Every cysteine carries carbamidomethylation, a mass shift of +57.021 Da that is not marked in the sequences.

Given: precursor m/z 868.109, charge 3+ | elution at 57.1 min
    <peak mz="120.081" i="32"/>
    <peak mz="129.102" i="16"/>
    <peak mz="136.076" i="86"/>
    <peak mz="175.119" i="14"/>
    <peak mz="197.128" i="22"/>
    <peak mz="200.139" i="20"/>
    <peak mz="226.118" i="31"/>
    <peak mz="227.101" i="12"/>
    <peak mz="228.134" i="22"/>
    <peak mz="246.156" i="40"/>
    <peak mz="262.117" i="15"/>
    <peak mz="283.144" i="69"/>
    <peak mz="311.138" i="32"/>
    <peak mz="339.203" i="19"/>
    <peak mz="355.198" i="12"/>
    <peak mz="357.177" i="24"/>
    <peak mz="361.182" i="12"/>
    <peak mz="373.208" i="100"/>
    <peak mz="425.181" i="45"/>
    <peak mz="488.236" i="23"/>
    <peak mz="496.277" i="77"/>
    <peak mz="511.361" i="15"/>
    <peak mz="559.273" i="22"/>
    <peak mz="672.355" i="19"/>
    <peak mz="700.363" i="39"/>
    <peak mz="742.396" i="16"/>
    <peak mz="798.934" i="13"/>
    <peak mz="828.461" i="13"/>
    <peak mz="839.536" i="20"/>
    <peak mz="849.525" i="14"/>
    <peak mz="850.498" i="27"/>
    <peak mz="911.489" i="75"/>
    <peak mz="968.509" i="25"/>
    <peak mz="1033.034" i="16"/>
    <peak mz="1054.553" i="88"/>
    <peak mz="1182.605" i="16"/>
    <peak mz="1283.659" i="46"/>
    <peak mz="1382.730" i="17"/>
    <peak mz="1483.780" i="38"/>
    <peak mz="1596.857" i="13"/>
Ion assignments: y1 (175.119), y2 (246.156), y3 (361.182), y6 (700.363), y7 (828.461), y9 (1054.553), y10 (1182.605), y11 (1283.659), y12 (1382.730), y13 (1483.780), y13^2 (742.396), y14 (1596.857), y14^2 (798.934), y16^2 (911.489), y17^2 (968.509), y18^2 (1033.034), b2 (311.138), b3 (425.181), a2 (283.144), internal-NL-28 (200.139), internal-PQ (226.118), internal-PE (227.101), internal-NL (228.134), internal-FN (262.117), internal-PQI (339.203), internal-PEK (355.198), internal-NLE (357.177), immonium F (120.081), immonium Y (136.076)
Peptide: YFNLENPQITVTQPEKPELN(deam)AR
P(correct): 0.99
Alternatives: none found
Monoisotopic mass: 2601.3075 Da
Bond coverage: 16 of 21
Observed mass: 2601.305 Da
Order taken from the database: Y1-F2, P7-Q8, P14-E15, P17-L19

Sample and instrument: Conditions of this sample: organism: Metallosphaera javensis; material: whole cells; treatment: none (host monoculture). Protease for the digest: trypsin. Which instrument and fragmentation? Orbitrap Exploris 480 and HCD.